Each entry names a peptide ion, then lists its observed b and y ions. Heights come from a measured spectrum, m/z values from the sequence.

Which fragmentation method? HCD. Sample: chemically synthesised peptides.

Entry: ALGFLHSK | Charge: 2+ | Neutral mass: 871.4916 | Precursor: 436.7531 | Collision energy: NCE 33
m/z	Intensität %	Zuordnung
688.3777	100	y6
371.2037	46	y3
185.1284	25	b2
234.1448	19	y2
147.1128	14	y1
484.2878	13	y4
631.3562	11	y5
242.1499	7	b3
316.1818	5	y5 2+
801.4617	4	y7
END

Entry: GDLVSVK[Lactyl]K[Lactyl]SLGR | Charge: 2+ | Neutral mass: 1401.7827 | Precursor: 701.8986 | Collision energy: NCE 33
m/z	Intensität %	Zuordnung
1018.5891	100	y8
832.4887	38	y6
286.1397	38	b3
175.1190	32	y1
632.3726	20	y5
931.5571	16	y7
1117.6576	14	y9
432.2565	13	y4
232.1404	9	y2
345.2245	5	y3
472.2402	4	b5
509.7982	4	y8 2+
173.0557	3	b2
END

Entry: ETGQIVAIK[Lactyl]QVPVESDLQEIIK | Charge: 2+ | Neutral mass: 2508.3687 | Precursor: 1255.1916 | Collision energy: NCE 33
m/z	Intensität %	Zuordnung
1270.6890	100	y11
699.3672	26	b7
1697.9320	26	y14
743.4662	25	y6
1369.7573	25	y12
945.5251	18	y8
416.1776	17	b4
529.2617	16	b5
147.1128	11	y1
END

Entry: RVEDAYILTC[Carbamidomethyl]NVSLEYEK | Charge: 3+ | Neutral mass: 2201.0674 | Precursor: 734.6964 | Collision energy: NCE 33
m/z	Intensität %	Zuordnung
734.3468	100	b6
847.4308	88	b7
768.3774	44	y6
960.5149	31	b8
571.2834	27	b5
1242.5671	23	y10
981.4888	20	y8
439.2187	20	y3
1141.5194	20	y9
500.2463	18	b4
147.1128	15	y1
568.2613	13	y4
867.4458	12	y7
681.3454	11	y5
1061.5626	10	b9
1355.6511	7	y11
276.1554	7	y2
1335.6361	5	b11
531.2849	5	b9 2+
424.2191	5	b7 2+
734.8712	3	y12 2+
1221.5933	3	b10
717.8559	3	b12 2+
480.7611	3	b8 2+
367.6770	2	b6 2+
385.2194	2	b3
668.3217	1	b11 2+
1521.7366	1	b13
286.1454	1	b5 2+
END

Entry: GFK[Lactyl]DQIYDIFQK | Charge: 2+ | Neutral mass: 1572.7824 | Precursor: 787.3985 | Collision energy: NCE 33
m/z	Intensität %	Zuordnung
813.4141	100	y6
422.2398	97	y3
1169.5837	85	y9
405.2133	83	b3
535.3239	51	y4
926.4982	47	y7
650.3508	45	y5
275.1714	33	y2
1054.5568	28	y8
520.2402	28	b4
205.0972	22	b2
147.1128	22	y1
1369.6998	15	y10
1152.5571	12	b9
648.2988	8	b5
761.3828	7	b6
685.3535	2	y10 2+
1039.4731	2	b8
924.4462	1	b7
END

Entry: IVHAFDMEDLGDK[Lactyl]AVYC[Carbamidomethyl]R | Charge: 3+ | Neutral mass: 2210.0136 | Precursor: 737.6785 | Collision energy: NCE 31
m/z	Intensität %	Zuordnung
1058.4612	100	b9
175.1190	80	y1
683.3511	67	b6
421.2558	51	b4
1040.4829	44	y8
350.2187	40	b3
814.3916	38	b7
943.4342	34	b8
1343.5936	33	b12
568.3242	27	b5
1171.5452	24	b10
1228.5667	14	b11
529.7342	12	b9 2+
472.2207	10	b8 2+
520.7451	7	y8 2+
213.1598	7	b2
772.3585	5	b13 2+
668.3185	3	y5
492.2344	3	y7 2+
1268.5940	3	y10
577.2872	2	y9 2+
983.4615	2	y7
586.2762	2	b10 2+
1614.7468	2	b14
1018.9583	2	b17 2+
614.7870	1	b11 2+
407.6995	1	b7 2+
1543.7097	1	b13
END

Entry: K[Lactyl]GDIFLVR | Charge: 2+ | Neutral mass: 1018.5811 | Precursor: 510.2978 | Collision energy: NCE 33
m/z	Intensität %	Zuordnung
819.4723	100	y7
373.1718	49	b3
534.3398	48	y4
762.4509	48	y6
647.4239	42	y5
175.1190	22	y1
387.2714	18	y3
258.1448	16	b2
274.1874	13	y2
486.2558	4	b4
633.3243	3	b5
746.4083	1	b6
END

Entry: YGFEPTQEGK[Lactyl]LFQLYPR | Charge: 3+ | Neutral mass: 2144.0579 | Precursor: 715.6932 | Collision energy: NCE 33
m/z	Intensität %	Zuordnung
823.4461	100	y6
272.1717	94	y2
676.3777	75	y5
435.2350	62	y3
936.5302	61	y7
548.3191	58	y4
175.1190	57	y1
497.2031	23	b4
1193.6677	21	y9
1209.5422	21	b10
221.0921	17	b2
368.1605	14	b3
1009.4261	9	b9
952.4047	9	b8
823.3621	8	b7
END

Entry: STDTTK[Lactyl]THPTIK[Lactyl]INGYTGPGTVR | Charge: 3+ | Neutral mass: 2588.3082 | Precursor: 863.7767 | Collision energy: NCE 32
m/z	Intensität %	Zuordnung
1021.5061	100	y10
687.3784	73	y7
907.4632	73	y9
586.3307	70	y6
189.0870	50	b2
175.1190	36	y1
1134.5902	31	y11
1201.1216	28	y21 2+
529.3093	28	y5
850.4418	25	y8
728.3699	21	b12 2+
304.1139	20	b3
1645.8907	18	y15
1455.7325	17	b12
1255.6165	17	b11
944.4319	13	b8
405.1616	13	b4
1093.0842	12	y19 2+
1042.5604	12	y18 2+
265.1583	10	y5 2+
823.4490	9	y15 2+
1334.7063	8	y12
274.1874	8	y2
344.1928	7	y7 2+
1568.8167	7	b13
784.9119	5	b13 2+
870.4442	3	b15 2+
942.5023	3	y17 2+
432.2565	3	y4
891.9785	3	y16 2+
1142.5323	3	b10
724.3988	3	y13 2+
807.3730	2	b7
1143.6080	2	y20 2+
293.6690	1	y6 2+
506.2093	1	b5
1548.8380	1	y14
1158.5713	1	b21 2+
841.9334	1	b14 2+
375.2350	1	y3
571.7698	1	b10 2+
951.9758	1	b16 2+
667.8568	1	y12 2+
1739.8810	1	b15
END

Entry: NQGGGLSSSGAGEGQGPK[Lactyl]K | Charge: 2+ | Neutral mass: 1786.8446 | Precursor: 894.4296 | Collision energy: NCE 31
m/z	Intensität %	Zuordnung
1261.6019	100	y13
243.1088	98	b2
501.3031	81	y4
872.4472	64	y8
686.3832	61	y6
1174.5698	59	y12
1000.5058	53	y10
1087.5378	51	y11
1545.7504	46	y17
444.2816	41	y3
300.1302	28	b3
147.1128	20	y1
943.4843	20	y9
1488.7289	19	y16
414.1732	15	b5
1431.7074	15	y15
357.1517	15	b4
815.4258	14	y7
527.2573	12	b6
1374.6859	11	y14
347.2289	9	y2
629.3617	9	y5
614.2892	7	b7
837.4081	7	y18 2+
773.3788	5	y17 2+
631.3046	4	y13 2+
916.4119	4	b11
788.3533	3	b9
701.3213	3	b8
845.3748	2	b10
1102.4760	2	b13
1287.5560	2	b15
687.8466	1	y14 2+
544.2725	1	y11 2+
500.7565	1	y10 2+
472.2458	1	y9 2+
1344.5775	1	b16
587.7886	1	y12 2+
1159.4974	1	b14
744.8681	1	y16 2+
716.3574	1	y15 2+
973.4333	1	b12
END